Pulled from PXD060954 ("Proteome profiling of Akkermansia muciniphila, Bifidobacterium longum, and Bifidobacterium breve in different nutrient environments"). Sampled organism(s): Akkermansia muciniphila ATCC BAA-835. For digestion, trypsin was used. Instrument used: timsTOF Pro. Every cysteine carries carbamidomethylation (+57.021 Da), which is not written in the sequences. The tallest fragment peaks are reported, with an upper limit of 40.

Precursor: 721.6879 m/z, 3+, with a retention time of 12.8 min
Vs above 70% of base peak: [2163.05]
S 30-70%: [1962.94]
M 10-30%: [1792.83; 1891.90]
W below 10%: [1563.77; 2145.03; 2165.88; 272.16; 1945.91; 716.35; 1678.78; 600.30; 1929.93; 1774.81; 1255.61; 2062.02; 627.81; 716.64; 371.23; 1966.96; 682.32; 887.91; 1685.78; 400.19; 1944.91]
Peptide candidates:
1. TVAVNN[+0.9840]GPNHLHGGIQGFDSK, 0.85
2. TVAVN[+0.9840]NGPNHLHGGIQGFDSK, 0.05
Mods: deamidation on N6; Elemental formula: C93H143N29O31; Theoretical neutral mass: 2162.0505 Da; Precursor error: -4.0 ppm; Intensity explained: 89%; Cleavages seen: 8 of 20; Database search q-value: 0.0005; Source protein: Aldose 1-epimerase (Amuc_1309, B2URP8); Location: 84-104; Taxon: Akkermansia muciniphila; Observed mass: 2162.042 Da; Order not fixed by the main ion series: G7-H12, G13-D19, S20-K21
Explained peaks (first sequence):
272.16,b3
371.23,b4
600.30,b6
887.91,y17-H2O++
1255.61,b12
1563.77,y15
1678.78,y16
1774.81,y17-H2O
1792.83,y17
1891.90,y18
1929.93,b19
1944.91,y19-H2O
1945.91,y19-NH3
1962.94,y19
2062.02,y20
2163.05,precursor